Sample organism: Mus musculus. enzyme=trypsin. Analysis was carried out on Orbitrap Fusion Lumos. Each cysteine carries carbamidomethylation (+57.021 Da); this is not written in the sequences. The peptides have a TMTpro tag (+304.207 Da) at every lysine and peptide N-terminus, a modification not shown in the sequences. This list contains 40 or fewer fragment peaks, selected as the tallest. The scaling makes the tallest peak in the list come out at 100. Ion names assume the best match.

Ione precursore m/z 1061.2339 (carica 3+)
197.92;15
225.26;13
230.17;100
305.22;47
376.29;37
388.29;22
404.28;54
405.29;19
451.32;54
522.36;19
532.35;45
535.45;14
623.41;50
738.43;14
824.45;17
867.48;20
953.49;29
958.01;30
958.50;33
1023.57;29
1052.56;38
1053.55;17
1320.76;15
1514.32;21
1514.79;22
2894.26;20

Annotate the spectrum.
451.32 is y1 +K, 522.36 is y2 +A, 623.41 is y3 +T, 738.43 is y4 +D, 867.48 is y5 +E, 1023.57 is y7 +GV, 404.28 is b1 +V, 532.35 is b2 +Q, 824.45 is b4 +YE, 953.49 is b5 +E, 1052.56 is b6 +V, 958.01 is b11 2+, 376.29 is a1, 305.22 is cleaved tag

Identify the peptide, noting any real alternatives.
VQYEEVAEKDDLMGVEDTAK
Match probability: 0.99